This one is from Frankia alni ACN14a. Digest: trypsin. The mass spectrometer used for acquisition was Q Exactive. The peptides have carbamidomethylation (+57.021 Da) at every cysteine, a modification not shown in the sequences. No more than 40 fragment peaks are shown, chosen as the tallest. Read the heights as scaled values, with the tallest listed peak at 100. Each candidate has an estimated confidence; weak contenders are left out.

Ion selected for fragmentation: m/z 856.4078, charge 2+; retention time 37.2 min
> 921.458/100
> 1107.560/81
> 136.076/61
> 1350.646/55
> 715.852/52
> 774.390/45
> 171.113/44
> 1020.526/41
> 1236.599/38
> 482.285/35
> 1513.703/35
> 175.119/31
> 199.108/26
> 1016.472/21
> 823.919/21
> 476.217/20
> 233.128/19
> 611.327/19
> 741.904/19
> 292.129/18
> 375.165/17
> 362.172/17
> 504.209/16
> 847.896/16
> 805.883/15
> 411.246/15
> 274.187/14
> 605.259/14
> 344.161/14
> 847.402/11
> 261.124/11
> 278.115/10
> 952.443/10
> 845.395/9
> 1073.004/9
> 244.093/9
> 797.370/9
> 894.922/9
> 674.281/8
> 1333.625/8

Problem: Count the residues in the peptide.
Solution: 14 residues in total.

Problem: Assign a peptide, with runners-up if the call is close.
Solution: TPYNESVFYEAHVR (almost certain, 99%)

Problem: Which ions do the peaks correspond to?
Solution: 136.076 is immonium Y | 171.113 is a2 | 175.119 is y1 | 199.108 is b2 | 233.128 is internal-PY-28 | 244.093 is internal-NE | 261.124 is internal-PY | 274.187 is y2 | 278.115 is internal-YN | 344.161 is b3-18 | 362.172 is b3 | 375.165 is internal-PYN | 411.246 is y3 | 476.217 is b4 | 482.285 is y4 | 504.209 is internal-PYNE | 605.259 is b5 | 611.327 is y5 | 674.281 is b6-18 | 774.390 is y6 | 797.370 is y13-17^2 | 805.883 is y13^2 | 847.402 is p-18^2 | 847.896 is p-17^2 | 921.458 is y7 | 1020.526 is y8 | 1107.560 is y9 | 1236.599 is y10 | 1333.625 is y11-17 | 1350.646 is y11 | 1513.703 is y12

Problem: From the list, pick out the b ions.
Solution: b2, b3, b4 and b5.

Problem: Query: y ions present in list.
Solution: y1, y2, y3, y4, y5, y6, y7, y8, y9, y10, y11, y12 and y13.